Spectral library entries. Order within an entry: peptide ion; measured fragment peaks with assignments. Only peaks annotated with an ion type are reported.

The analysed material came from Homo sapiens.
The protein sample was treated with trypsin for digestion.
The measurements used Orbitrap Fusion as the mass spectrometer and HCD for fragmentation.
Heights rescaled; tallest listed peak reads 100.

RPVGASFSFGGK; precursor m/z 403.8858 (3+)
84.082=22 immonium K-NH3
101.072=4 internal GA-CO
112.087=2 immonium R-NH3
120.081=100 immonium F
129.067=2 internal GA
129.103=25 y1-H2O
130.087=10 y1-NH3
147.113=17 y1
186.124=5 y2-H2O
204.135=13 y2
207.114=22 internal SF-CO
235.109=7 internal SF
237.136=2 b2-NH3
254.160=5 b2
261.156=31 y3
292.130=2 internal SFG
353.229=3 b3
382.256=2 a4
408.225=14 y4
410.253=20 b4
453.295=12 a5
481.289=14 b5
495.258=24 y5
540.327=6 a6
550.309=9 b6-H2O
568.323=15 b6
642.326=7 y6
715.384=2 b7
729.354=4 y7
How sure: 99%

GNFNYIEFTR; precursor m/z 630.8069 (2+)
87.056=4 immonium N
112.088=4 immonium R-NH3
120.082=100 immonium F
136.076=15 immonium Y
144.078=7 a2
155.046=19 b2-NH3
158.093=6 y1-NH3
172.072=59 b2
175.120=24 y1
234.124=8 internal NF-CO
243.135=3 internal IE
250.119=5 internal NY-CO
259.141=10 y2-NH3
262.120=26 internal NF
276.167=13 y2
278.115=5 internal NY
291.148=3 a3
302.114=9 b3-NH3
319.142=11 b3
406.207=6 y3-NH3
416.158=13 b4-NH3
423.236=27 y3
425.185=4 internal FNY
534.267=9 y4-H2O
552.281=64 y4
579.223=4 b5-NH3
596.251=3 b5
665.365=58 y5
828.428=50 y6
924.466=3 y7-H2O
925.440=7 y7-NH3
942.472=39 y7
1072.507=3 y8-NH3
1089.539=10 y8
How sure: 99%

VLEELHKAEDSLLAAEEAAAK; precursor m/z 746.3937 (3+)
157.135=5 internal LA-CO
185.129=9 internal LA
185.166=93 a2
201.124=7 y2-NH3
213.160=60 b2
215.140=15 internal LE-CO
218.152=14 y2
241.083=5 internal EE-H2O
243.134=13 internal LE
251.150=7 internal LH
259.093=13 internal EE
266.162=14 internal HK
272.124=9 internal AAE
289.189=19 y3
330.131=13 internal AEE
342.200=8 b3
360.226=22 y4
372.179=8 y8-NH3(2+)
471.250=8 b4
489.268=16 y5
618.316=23 y6
689.348=65 y7
760.388=100 y8
873.467=52 y9
986.546=7 y10
1164.607=9 b10
1251.642=9 b11
1516.779=8 y15
How sure: 99%